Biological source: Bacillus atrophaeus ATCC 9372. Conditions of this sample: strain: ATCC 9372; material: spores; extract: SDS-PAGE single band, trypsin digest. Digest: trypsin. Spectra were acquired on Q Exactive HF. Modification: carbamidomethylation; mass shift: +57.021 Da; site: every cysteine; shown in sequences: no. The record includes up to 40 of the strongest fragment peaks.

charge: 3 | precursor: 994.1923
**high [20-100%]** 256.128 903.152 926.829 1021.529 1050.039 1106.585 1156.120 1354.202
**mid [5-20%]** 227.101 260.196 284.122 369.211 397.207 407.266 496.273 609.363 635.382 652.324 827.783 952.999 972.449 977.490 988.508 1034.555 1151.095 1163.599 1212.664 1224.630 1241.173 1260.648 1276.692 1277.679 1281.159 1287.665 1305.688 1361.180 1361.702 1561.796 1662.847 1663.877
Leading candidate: TTAPEGLVLGHEITGEVIEAGRDVEFIK - 0.99
Monoisotopic mass: 2979.5553 Da | Bonds covered: 18 of 27 | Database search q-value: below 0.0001 | Neutral mass: 2979.555 Da | Order taken from the database: E12-I13, G15-V17, A20-D23, V24-E25, I27-K28
Ion assignments: internal PE (227.101), b3-H2O (256.128), y2 (260.196), internal PEG (284.122), internal PEGL (397.207), y3 (407.266), internal PEGLV (496.273), internal PEGLVL (609.363), y5 (635.382), b7-H2O (652.324), y25+++ (903.152), y26+++ (926.829), y17++ (952.999), parent-NH3+++ (988.508), y18++ (1021.529), y9 (1034.555), y19++ (1050.039), y20++ (1106.585), y21++ (1156.120), y10 (1163.599), y22++ (1212.664), y23++ (1241.173), y11 (1276.692), b25++ (1287.665), y24++ (1305.688), y25++ (1354.202), b26++ (1361.180), y14 (1561.796), y15 (1662.847)